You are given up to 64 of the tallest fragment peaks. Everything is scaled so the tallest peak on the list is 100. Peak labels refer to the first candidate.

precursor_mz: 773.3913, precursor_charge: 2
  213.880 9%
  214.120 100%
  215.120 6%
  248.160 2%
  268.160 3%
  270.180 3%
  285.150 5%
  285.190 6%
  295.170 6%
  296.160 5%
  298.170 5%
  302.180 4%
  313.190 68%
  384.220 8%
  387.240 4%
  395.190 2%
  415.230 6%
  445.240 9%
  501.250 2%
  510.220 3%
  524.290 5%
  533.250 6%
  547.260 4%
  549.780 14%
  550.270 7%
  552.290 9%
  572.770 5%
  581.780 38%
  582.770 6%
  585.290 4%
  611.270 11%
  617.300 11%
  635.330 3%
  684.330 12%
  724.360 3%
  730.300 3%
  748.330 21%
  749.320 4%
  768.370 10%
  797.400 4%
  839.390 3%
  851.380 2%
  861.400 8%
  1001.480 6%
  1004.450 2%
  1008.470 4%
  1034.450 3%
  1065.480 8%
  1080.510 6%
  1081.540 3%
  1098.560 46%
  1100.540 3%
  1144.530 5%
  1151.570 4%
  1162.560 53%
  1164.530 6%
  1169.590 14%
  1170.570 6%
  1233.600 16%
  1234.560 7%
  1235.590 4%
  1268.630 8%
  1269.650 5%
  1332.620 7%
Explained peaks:
248.160  y2 +TK
395.190  y3 +M[+15.9949]
510.220  y4 +D
611.270  y5 +T
748.330  y6 +H
861.400  y7 +I
1008.470  y8 +F
533.250  y9^2 +G
1162.560  y10 +P
581.780  y10^2
1233.600  y11 +A
617.300  y11^2
214.120  b2 +NV
313.190  b3 +V
384.220  b4 +A
1151.570  b11
684.330  y6-CH4SO
1098.560  y10-CH4SO
1144.530  y10-H2O
549.780  y10-CH4SO^2
572.770  y10-H2O^2
1169.590  y11-CH4SO
296.160  b3-NH3
285.190  a3
270.180  internal VVA
415.230  internal PGFI
552.290  internal PGFIH
Candidate: NVVAPGFIHTDM[+15.9949]TK
Estimated confidence: 0.99
Formula: C68H108N18O21S; Error: +1.5 ppm; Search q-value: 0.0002; From protein: 3-oxoacyl-[acyl-carrier-protein] reductase (Cbr4, Q7TS56); Position in protein: 173-186; Peptide ends: one end was not made by the enzyme; Order taken from the database: N1-V2, T13-K14

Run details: The sample originates from Rattus norvegicus. The sample was digested using trypsin. Note that the instrument was Q Exactive HF-X.